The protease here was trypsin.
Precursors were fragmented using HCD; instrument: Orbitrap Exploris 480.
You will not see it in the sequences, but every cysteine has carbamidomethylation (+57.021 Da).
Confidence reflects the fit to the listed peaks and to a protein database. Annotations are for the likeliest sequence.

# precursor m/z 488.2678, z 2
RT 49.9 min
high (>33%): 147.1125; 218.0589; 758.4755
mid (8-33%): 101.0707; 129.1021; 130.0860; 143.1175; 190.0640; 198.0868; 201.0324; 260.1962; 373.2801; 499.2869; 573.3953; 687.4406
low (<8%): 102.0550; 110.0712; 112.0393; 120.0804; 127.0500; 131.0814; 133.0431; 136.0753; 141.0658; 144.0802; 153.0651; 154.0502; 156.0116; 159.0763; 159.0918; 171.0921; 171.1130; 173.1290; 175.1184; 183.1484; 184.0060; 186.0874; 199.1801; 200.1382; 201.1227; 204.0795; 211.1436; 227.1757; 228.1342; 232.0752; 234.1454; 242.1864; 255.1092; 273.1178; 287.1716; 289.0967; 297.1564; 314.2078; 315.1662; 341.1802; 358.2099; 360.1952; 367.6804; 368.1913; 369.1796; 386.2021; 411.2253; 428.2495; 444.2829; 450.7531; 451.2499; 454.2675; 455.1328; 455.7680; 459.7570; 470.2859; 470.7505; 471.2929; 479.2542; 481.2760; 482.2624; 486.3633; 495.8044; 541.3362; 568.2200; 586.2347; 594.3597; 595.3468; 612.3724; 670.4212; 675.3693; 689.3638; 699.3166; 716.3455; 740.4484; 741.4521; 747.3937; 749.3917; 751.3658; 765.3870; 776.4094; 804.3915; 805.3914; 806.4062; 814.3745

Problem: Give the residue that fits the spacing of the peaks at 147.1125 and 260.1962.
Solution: gap=113.0837; residue=leucine or isoleucine (L/I); residue mass=113.0841

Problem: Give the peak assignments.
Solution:
758.4755,y7
218.0589,b2
147.1125,y1
687.4406,y6
190.0640,a2
129.1021,y1-18
260.1962,y2
130.0860,y1-17
373.2801,y3
573.3953,y5
386.2021,internal ANSI
428.2495,internal NSIL
459.7570,y8^2
315.1662,internal NSI
199.1801,internal IL-28
741.4521,y7-17
289.0967,b3
133.0431,C(cam) immonium
273.1178,internal ANS
486.3633,y4
227.1757,internal IL
204.0795,internal CA-28
201.1227,internal SI
255.1092,internal ANS-18
232.0752,internal CA
314.2078,internal SIL
450.7531,y8-18^2
297.1564,internal NSI-18
242.1864,y2-18
699.3166,b7-17
186.0874,internal AN
173.1290,internal SI-28

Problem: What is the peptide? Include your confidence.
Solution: GCANSILIK - 99%